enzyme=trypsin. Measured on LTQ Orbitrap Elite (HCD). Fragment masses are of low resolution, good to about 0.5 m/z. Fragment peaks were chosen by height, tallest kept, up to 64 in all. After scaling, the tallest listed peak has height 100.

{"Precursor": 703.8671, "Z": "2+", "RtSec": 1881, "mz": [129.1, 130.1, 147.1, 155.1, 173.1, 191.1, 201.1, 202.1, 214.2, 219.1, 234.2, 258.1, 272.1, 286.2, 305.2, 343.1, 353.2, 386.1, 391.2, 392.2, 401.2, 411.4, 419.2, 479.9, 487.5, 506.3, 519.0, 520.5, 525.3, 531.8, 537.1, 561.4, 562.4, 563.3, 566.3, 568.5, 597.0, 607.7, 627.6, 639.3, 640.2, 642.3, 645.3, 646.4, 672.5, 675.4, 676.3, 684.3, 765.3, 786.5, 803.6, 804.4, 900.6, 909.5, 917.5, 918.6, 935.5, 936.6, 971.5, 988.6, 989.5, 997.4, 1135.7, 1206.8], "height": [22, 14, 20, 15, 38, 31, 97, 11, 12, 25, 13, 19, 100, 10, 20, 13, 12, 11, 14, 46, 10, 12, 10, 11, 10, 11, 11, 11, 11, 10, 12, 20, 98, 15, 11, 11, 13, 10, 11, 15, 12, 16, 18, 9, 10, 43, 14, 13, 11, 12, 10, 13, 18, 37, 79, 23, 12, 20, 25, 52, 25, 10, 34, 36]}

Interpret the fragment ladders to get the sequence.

The precursor ion (m/z 703.8671, charge 2+) has a neutral mass of 1405.720 Da.

Starting from water plus a proton (19.018), the y series reads from the C-terminus:
y1 147.1: +128.1 = K/Q
y2 234.2: +87.1 = S
y3 305.2: +71.0 = A
y4 392.2: +87.0 = S
y6 562.4: +170.2 = tentatively A + V, or G + L/I, order unknown
y7 675.4: +113.0 = L/I
y8 803.6: +128.2 = K/Q
y9 917.5: +113.9 = N
y10 988.6: +71.1 = A
y11 1135.7: +147.1 = F
y12 1206.8: +71.1 = A
Taking the last y ion from MH+ leaves 199.9 = tentatively A + E, or C + P, or L/I + S, or T + V, order unknown

Here is the b series, read from the N-terminus and starting from a proton (1.007):
b2 201.1: +200.1 = tentatively A + E, or C + P, or L/I + S, or T + V, order unknown
b3 272.1: +71.0 = A
b4 419.2: +147.1 = F

That gives (200.1 Da)AFAN(K/Q)L(170.2 Da)SAS(K/Q); these steps do not settle the rest. Any L could be I.

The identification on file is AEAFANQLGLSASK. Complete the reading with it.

- AE: calculated 200.080, observed 200.1
- GL: calculated 170.106, observed 170.2
Total: 1405.720 Da calculated, 1405.720 Da from the precursor.

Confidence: 99%
Fragment assignments: b3 = 272.1, y6 = 562.4, b2 = 201.1, y9 = 917.5, y10 = 988.6, y4 = 392.2, y7 = 675.4, a2 = 173.1, y12 = 1206.8, y11 = 1135.7, y10-NH3 = 971.5, y10+i = 989.5, y9+i = 918.6, y1-H2O = 129.1, y3 = 305.2, y1 = 147.1, y6+i = 563.3, y7+i = 676.3, a4 = 391.2, y2 = 234.2, y8-NH3 = 786.5, y11²⁺ = 568.5, y8 = 803.6, b4-H2O = 401.2, b4 = 419.2, b10-H2O = 997.4